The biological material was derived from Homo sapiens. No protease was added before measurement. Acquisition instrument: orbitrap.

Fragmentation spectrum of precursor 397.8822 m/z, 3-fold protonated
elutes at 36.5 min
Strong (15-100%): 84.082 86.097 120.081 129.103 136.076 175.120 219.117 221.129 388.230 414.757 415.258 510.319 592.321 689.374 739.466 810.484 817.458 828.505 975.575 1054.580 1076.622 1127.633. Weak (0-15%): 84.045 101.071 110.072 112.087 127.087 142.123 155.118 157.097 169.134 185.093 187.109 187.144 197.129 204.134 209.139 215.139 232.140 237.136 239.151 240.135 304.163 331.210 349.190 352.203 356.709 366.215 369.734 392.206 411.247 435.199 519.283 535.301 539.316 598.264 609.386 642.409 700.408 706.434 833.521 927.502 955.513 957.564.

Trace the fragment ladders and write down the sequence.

The precursor m/z of 397.8822 at charge 3+ translates to a neutral mass of 1190.625 Da.

y series, read from the C-terminus, starting from water plus a proton (19.018):
y1 175.120: +156.102 = R
y2 232.140: +57.020 = G
y3 331.210: +99.070 = V
y4 388.230: +57.020 = G
y5 535.301: +147.071 = F
y6 592.321: +57.020 = G
y7 689.374: +97.053 = P
The gap from the last y ion to the whole peptide (MH+) is 502.26, which corresponds to an unread stretch

Combined: [502.26 Da]PGFGVGR. These steps give only the mass of each gap.

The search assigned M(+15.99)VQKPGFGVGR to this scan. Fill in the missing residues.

- M(+15.99)VQK: calculated 502.257, observed 502.26
Calculated mass 1190.623 Da; observed 1190.625 Da.

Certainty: 99%
Annotation:
Q-NH3 immonium 84.045
K-NH3 immonium 84.082
Q immonium 101.071
R-NH3 immonium 112.087
F immonium 120.081
y1 175.120
a2 219.117
y2 232.140
y3 331.210
y4 388.230
p-NH3+++ 392.206
y5 535.301
y6 592.321
y7 689.374